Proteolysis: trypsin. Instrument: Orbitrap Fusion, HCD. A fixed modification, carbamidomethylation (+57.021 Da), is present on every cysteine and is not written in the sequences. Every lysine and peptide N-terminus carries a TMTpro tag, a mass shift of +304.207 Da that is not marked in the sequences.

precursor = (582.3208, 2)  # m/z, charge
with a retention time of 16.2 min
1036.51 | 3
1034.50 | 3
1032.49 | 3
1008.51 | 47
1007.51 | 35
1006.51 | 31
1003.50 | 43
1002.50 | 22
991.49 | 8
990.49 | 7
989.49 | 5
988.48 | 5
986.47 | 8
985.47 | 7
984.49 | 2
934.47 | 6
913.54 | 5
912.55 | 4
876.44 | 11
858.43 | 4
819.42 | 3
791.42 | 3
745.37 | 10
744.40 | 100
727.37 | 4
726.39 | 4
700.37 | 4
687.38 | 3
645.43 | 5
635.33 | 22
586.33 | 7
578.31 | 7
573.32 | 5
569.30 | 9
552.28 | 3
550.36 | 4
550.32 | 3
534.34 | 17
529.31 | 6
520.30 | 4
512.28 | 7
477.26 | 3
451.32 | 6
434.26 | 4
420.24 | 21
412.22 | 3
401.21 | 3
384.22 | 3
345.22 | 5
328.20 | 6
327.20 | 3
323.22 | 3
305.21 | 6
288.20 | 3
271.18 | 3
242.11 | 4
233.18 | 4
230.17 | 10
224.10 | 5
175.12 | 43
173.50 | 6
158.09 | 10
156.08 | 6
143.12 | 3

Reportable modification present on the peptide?
No, none to report.

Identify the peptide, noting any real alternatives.
1. DGTGPSGLR (0.99)

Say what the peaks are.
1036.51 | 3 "unknown"
1034.50 | 3 "unknown"
1032.49 | 3 "unknown"
1008.51 | 47 "unknown"
1007.51 | 35 "unknown"
1006.51 | 31 "unknown"
1003.50 | 43 "unknown"
1002.50 | 22 "unknown"
991.49 | 8 "unknown"
990.49 | 7 "unknown"
989.49 | 5 "unknown"
988.48 | 5 "unknown"
986.47 | 8 "unknown"
985.47 | 7 "unknown"
984.49 | 2 "unknown"
934.47 | 6 "unknown"
913.54 | 5 "unknown"
912.55 | 4 "unknown"
876.44 | 11 "b_7"
858.43 | 4 "b_7-H2O"
819.42 | 3 "b_6"
791.42 | 3 "a_6"
745.37 | 10 "unknown"
744.40 | 100 "y_8"
727.37 | 4 "y_8-NH3"
726.39 | 4 "y_8-H2O"
700.37 | 4 "unknown"
687.38 | 3 "y_7"
645.43 | 5 "unknown"
635.33 | 22 "b_4"
586.33 | 7 "y_6"
578.31 | 7 "b_3"
573.32 | 5 "p-H2O^2"
569.30 | 9 "y_6-NH3"
552.28 | 3 "unknown"
550.36 | 4 "unknown"
550.32 | 3 "a_3"
534.34 | 17 "unknown"
529.31 | 6 "y_5"
520.30 | 4 "unknown"
512.28 | 7 "y_5-NH3"
477.26 | 3 "b_2"
451.32 | 6 "unknown"
434.26 | 4 "unknown"
420.24 | 21 "b_1"
412.22 | 3 "unknown"
401.21 | 3 "unknown"
384.22 | 3 "unknown"
345.22 | 5 "y_3"
328.20 | 6 "y_3-NH3"
327.20 | 3 "unknown"
323.22 | 3 "unknown"
305.21 | 6 "intact tag"
288.20 | 3 "y_2"
271.18 | 3 "y_2-NH3"
242.11 | 4 "internal GPS"
233.18 | 4 "unknown"
230.17 | 10 "unknown"
224.10 | 5 "internal GPS-H2O"
175.12 | 43 "y_1"
173.50 | 6 "unknown"
158.09 | 10 "y_1-NH3"
156.08 | 6 "unknown"
143.12 | 3 "unknown"

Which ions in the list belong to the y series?
y1, y2, y3, y5, y6, y7 and y8.